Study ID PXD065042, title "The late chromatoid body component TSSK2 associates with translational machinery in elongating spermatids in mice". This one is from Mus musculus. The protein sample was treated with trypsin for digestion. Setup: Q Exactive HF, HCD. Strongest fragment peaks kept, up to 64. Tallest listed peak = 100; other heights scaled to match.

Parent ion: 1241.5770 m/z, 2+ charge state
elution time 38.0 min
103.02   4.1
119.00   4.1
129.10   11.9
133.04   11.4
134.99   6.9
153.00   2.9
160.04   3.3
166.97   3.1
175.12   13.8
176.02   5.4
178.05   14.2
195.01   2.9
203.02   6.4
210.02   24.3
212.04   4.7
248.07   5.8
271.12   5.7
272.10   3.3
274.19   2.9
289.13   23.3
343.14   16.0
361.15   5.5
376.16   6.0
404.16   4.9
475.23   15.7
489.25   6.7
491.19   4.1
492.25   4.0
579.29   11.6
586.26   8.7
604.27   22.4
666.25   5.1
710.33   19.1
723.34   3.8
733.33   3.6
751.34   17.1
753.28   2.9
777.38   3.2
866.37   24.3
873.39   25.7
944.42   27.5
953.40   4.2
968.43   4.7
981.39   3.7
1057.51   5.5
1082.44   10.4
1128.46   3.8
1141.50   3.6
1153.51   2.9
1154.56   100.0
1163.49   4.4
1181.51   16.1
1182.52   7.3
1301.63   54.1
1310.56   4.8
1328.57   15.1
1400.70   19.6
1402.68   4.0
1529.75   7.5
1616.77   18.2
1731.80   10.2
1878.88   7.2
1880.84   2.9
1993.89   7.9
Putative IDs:
- LSC(+57.02)KDFDSEVFPIAYMSW(+31.99)VR [90%]
Precursor error: +2.0 ppm; Intensity explained: 80%; Species: Mus musculus
Peak annotations:
ion	m/z
y1	175.12
y2	274.19
y3	492.25
y4	579.29
y5	710.33
y6	873.39
y7	944.42
y8	1057.51
y9	1154.56
y10	1301.63
y11	1400.70
y12	1529.75
y13	1616.77
y14	1731.80
y15	1878.88
y16	1993.89
y18 2+	1141.50
b3	361.15
b4	489.25
b5	604.27
b6	751.34
b7	866.37
b8	953.40
b9	1082.44
b10	1181.51
b11	1328.57
y3-NH3	475.23
b3-H2O	343.14
b5-H2O	586.26
b6-H2O	733.33
b10-H2O	1163.49
b11-H2O	1310.56
a6	723.34
a10	1153.51
internal SC(+57.02)	248.07
internal C(+57.02)K	289.13
internal C(+57.02)KD	404.16
internal SC(+57.02)KD	491.19
imm C(cam)	133.04